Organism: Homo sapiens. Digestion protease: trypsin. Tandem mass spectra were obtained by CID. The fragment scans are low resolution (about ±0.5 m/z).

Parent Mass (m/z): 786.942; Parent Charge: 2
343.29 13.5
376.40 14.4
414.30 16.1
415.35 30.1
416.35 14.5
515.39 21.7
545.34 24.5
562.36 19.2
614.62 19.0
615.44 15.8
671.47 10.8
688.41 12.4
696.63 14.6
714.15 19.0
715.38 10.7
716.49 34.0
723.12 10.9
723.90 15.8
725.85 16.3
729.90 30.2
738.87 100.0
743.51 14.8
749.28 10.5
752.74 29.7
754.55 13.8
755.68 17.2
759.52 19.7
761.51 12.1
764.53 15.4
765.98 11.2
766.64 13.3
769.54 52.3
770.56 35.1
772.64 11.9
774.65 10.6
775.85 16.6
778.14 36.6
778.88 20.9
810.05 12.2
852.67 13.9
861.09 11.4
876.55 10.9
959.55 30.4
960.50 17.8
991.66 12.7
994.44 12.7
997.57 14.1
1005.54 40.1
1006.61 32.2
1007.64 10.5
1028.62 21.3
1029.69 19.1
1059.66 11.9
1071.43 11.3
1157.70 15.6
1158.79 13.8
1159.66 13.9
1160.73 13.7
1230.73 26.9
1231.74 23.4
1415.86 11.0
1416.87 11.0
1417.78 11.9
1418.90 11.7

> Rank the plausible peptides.
#1 (+229.16)-LATVGDLEEIQR | confident

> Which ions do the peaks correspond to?
y3 at 416.35; y4 at 545.34; y8 at 959.55; y10 at 1159.66; y11 at 1230.73; b1 at 343.29; b2 at 414.30; b3 at 515.39; b5 at 671.47; b8 at 1028.62; b9 at 1157.70; precursor-H2O 2+ at 778.14; y8 M+1 at 960.50; b9 M+1 at 1158.79; y11 M+1 at 1231.74

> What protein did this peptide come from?
Gamma-tubulin complex component 6 (TUBGCP6, Q96RT7), residues 1700 to 1711.

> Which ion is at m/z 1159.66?
Identity of m/z 1159.66: y10 - the last 10 residues (TVGDLEEIQR), charge 1+.

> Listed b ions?
b1, b2, b3, b5, b8 and b9.

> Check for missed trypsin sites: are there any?
No.